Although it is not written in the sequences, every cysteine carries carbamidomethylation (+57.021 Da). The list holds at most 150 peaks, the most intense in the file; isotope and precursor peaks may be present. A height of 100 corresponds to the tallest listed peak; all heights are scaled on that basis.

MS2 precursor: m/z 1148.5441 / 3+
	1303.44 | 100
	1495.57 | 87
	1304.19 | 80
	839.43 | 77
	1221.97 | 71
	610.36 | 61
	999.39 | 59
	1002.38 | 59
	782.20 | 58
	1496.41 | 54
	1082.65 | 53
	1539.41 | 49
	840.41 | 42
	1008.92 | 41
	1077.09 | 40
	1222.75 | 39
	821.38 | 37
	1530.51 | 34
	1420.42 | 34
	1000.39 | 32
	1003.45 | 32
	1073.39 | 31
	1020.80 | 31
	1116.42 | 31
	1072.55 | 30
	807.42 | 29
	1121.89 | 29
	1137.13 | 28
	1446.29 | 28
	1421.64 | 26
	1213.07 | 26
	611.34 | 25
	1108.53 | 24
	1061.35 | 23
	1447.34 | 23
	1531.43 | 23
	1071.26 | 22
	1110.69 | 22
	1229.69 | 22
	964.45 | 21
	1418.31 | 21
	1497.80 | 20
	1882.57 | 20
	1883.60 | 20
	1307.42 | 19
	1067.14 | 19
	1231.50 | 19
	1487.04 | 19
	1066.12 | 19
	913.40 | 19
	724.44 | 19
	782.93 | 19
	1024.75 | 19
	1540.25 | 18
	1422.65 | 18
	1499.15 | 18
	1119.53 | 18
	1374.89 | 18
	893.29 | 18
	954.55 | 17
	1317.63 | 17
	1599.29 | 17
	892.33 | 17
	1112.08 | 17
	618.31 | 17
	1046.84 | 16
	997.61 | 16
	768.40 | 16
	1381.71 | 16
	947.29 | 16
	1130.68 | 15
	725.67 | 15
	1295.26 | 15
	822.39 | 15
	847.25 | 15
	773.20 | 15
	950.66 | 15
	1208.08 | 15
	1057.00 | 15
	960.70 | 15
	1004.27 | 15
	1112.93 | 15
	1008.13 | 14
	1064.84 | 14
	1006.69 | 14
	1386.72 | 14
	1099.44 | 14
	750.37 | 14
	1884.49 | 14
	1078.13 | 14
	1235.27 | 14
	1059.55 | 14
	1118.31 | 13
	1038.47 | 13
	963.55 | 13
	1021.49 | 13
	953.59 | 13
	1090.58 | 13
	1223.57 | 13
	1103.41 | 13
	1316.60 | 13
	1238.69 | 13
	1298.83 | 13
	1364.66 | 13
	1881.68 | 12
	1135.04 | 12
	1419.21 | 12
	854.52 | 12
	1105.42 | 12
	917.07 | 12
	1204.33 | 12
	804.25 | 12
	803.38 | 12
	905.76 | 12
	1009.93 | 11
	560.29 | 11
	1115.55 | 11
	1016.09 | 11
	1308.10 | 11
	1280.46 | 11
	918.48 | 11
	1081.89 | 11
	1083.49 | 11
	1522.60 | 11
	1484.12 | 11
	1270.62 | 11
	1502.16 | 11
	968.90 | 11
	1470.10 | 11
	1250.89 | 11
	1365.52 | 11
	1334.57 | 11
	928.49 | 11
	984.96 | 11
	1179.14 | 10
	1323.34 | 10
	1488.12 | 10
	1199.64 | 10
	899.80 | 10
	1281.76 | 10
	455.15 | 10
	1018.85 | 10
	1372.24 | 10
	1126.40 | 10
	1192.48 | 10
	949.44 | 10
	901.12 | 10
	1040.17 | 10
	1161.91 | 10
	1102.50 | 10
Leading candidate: TQPPSVSAAPGQKVTISCSGSSSNIGNNYVSWY
Est. probability: 90%
Next best: -
Modifications: only the fixed ones | Formula: C148H227N41O52S | Error: +0.2 ppm | Bond coverage: 12 of 32 | From protein: Immunoglobulin lambda variable 1-51 (IGLV1-51, P01701) | Organism: Homo sapiens | Stretches of unproven order: T1-V6, S7-A8, P10-I16, S17-C18, S19-S21, G26-N27, N28-V30, S31-Y33
Annotation: y3 at 455.15 | y8 at 1002.38 | y9 at 1115.55 | y10 at 1229.69 | y11 at 1316.60 | y17 at 1881.68 | y24^2 at 1303.44 | b6 at 610.36 | b8 at 768.40 | b9 at 839.43 | b16^2 at 782.20 | b18^2 at 905.76 | b21^2 at 1020.80 | b22^2 at 1064.84 | b25^2 at 1221.97 | b27^2 at 1307.42 | b30^2 at 1495.57 | b8-H2O at 750.37 | b9-H2O at 821.38 | b10-H2O at 918.48 | b6 13C at 611.34 | b9-H2O 13C at 822.39 | b9 13C at 840.41 | y8 13C at 1003.45

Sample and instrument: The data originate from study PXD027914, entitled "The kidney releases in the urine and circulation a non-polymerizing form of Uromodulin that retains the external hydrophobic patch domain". Sample: Homo sapiens. Recorded for this sample: method: Orbitrap Fusion Lumos, chymotrypsin digest, CID. The proteins were cleaved with chymotrypsin. Fragmentation method: CID. Fragment tolerance: 0.5 m/z.